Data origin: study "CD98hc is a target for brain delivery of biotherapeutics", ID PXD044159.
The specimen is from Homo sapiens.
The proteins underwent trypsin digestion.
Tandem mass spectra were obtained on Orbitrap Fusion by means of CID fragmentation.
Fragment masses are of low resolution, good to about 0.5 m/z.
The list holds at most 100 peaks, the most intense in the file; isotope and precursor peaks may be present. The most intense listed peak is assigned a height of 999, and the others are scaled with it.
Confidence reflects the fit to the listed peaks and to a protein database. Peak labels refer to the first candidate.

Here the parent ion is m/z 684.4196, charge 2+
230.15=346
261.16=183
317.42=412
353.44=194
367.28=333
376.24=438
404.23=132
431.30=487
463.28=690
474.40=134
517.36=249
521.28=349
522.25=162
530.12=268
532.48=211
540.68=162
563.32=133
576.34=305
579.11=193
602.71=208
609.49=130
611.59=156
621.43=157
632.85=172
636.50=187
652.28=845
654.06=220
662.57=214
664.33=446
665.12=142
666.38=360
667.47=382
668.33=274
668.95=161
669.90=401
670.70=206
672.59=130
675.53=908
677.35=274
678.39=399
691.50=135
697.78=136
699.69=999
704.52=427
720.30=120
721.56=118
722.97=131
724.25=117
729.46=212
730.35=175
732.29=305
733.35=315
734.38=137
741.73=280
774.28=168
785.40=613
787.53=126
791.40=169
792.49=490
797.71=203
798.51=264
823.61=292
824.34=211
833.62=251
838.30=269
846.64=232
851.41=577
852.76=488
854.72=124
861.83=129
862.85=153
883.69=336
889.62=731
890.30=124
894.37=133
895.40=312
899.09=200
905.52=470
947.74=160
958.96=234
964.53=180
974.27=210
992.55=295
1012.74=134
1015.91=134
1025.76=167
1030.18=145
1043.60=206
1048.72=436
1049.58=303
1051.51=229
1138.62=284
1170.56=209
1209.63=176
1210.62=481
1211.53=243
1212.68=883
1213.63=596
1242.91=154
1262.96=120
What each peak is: 463.28 = y2 +SK(tmt); 576.34 = y3 +I; 704.52 = y4 +Q; 851.41 = y5 +F; 964.53 = y6 +L; 1051.51 = y7 +S; 317.42 = b1 +(tmt)-S; 404.23 = b2 +S; 517.36 = b3 +L; 664.33 = b4 +F; 792.49 = b5 +Q; 905.52 = b6 +I; 992.55 = b7 +S; 376.24 = y1 or a2; 675.53 = precursor-18^2
Candidate: (tmt)-SSLFQISK(tmt)
Estimated confidence: high
Could also be: (tmt)-SSIFQISK(tmt) (very low)
Molecular formula: C57[13C]8H108N12[15N]2O17 | Precursor mass error: +1.5 ppm | Backbone bonds with an ion: 7 of 7 | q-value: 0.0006 | Observed mass: 1366.825 Da | Residues whose order the peaks leave open: none